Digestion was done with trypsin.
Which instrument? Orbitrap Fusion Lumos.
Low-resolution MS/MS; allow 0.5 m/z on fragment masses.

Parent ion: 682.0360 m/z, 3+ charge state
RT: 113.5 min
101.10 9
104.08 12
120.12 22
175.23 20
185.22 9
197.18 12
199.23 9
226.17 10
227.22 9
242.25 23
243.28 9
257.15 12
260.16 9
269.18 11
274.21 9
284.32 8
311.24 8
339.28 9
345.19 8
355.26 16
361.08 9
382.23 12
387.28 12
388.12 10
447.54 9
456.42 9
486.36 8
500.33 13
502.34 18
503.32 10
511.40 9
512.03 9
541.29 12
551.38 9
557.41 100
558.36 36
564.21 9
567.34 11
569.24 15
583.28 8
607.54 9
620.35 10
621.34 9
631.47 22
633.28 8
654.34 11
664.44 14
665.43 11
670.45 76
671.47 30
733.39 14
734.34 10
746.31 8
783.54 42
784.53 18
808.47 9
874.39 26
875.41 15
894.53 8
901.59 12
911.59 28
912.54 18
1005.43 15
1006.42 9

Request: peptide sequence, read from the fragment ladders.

Precursor: m/z 682.0360; charge: 3+; neutral mass: 2043.086 Da.

y-ion ladder, read starting at the C-terminus, from H2O plus a proton (19.018):
y1 175.23: +156.21 = R
y2 274.21: +98.98 = V
y3 387.28: +113.07 = L/I
y4 500.33: +113.05 = L/I
y5 557.41: +57.08 = G
y6 670.45: +113.04 = L/I
y7 783.54: +113.09 = L/I
y8 911.59: +128.05 = K/Q
The whole peptide (MH+) lies 1132.50 above the last y ion, matching residues left unassigned

In the b series, reading runs from the N-terminus and begins at a proton (1.007):
b? 242.25: +241.24 = a gap (could be K/Q + L/I, in either order)
b? 355.26: +113.01 = L/I
b? 502.34: +147.08 = a mass that would fit F, or M(+15.99)
b? 746.31: +243.97 = a gap (could be D + E, or F + P, or L/I + M, or M(+15.99) + P, in either order)
b? 874.39: +128.08 = K/Q
b? 1005.43: +131.04 = M

The complement of y 911.59 lies 128.08 from b 1005.43: K/Q

Reading, N- to C-terminus: <241.24>L<147.08><243.97>(K/Q)M(K/Q)(K/Q)LLGLLVR (unresolved stretches are given as masses). Leu and Ile weigh the same, so both are written L.

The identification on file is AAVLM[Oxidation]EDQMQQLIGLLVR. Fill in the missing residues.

- AAV: calculated 241.143, observed 241.24
- M[Oxidation]: calculated 147.035, observed 147.08
- ED: calculated 244.070, observed 243.97
Calculated mass 2043.086 Da; observed 2043.086 Da.

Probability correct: 95%
Annotated peaks: imm. M = 104.08, y1 = 175.23, b3 = 242.25, y2-17 = 257.15, y2 = 274.21, b4 = 355.26, y3 = 387.28, y8^2 = 456.42, y4 = 500.33, b5 = 502.34, y5 = 557.41, y5 isotope = 558.36, b10^2 = 567.34, b11^2 = 631.47, y6 = 670.45, y6 isotope = 671.47, b7 = 746.31, y7 = 783.54, y7 isotope = 784.53, b8 = 874.39, b8 isotope = 875.41, y8-17 = 894.53, y8 = 911.59, y8 isotope = 912.54, b9 = 1005.43, b9 isotope = 1006.42